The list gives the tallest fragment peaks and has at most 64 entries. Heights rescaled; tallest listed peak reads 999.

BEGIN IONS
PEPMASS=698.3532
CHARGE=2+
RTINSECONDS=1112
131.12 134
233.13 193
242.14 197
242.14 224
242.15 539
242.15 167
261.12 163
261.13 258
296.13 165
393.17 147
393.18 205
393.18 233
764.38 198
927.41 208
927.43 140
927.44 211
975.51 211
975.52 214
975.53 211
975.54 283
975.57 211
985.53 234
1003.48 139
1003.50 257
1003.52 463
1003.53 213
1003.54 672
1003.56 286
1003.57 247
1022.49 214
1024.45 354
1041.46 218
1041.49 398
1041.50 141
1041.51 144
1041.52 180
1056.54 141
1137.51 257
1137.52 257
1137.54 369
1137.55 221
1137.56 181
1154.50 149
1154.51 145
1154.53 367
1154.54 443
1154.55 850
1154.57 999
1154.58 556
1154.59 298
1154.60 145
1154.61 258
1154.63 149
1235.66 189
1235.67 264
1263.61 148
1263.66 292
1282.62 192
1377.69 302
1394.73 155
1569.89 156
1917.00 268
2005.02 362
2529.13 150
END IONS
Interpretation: IQLNYRGGTPYN (99%)
Chemical formula: C62H94N18O19 | Theoretical neutral mass: 1394.6943 Da | Error: -1.7 ppm | Matched intensity: 27% | Protein match: Cation-independent mannose-6-phosphate receptor (IGF2R, P11717) | Residues: 705-716 | Protein's organism: Homo sapiens | Order not shown by the fragments: R6-T9
Fragment ions: 296.13 = y2; 393.18 = y3; 764.38 = y7; 927.43 = y8; 1041.49 = y9; 1154.55 = y10; 1282.62 = y11; 242.15 = b2; 1003.53 = b9; 1263.66 = b11; 1024.45 = y9-17; 1137.54 = y10-17; 985.53 = b9-18; 975.54 = a9; 1235.66 = a11

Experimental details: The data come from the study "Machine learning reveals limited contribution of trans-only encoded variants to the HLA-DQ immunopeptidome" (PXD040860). Species: Homo sapiens. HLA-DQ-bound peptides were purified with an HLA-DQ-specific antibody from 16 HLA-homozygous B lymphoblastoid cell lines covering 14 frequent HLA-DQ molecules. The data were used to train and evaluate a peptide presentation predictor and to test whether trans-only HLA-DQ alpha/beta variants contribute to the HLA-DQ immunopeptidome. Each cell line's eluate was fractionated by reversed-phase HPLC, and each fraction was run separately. Experimental condition: run type: fraction series; strain: IHW09043; material: HLA-homozygous B lymphoblastoid cells; medium: RPMI with 15% fetal bovine serum and sodium pyruvate; extract: HLA-DQ-bound peptides (SPVL3 antibody affinity eluate); fraction: RP-HPLC fraction 19. The experiment did not involve protease digestion of the sample. What were the spectra measured on? TripleTOF 5600.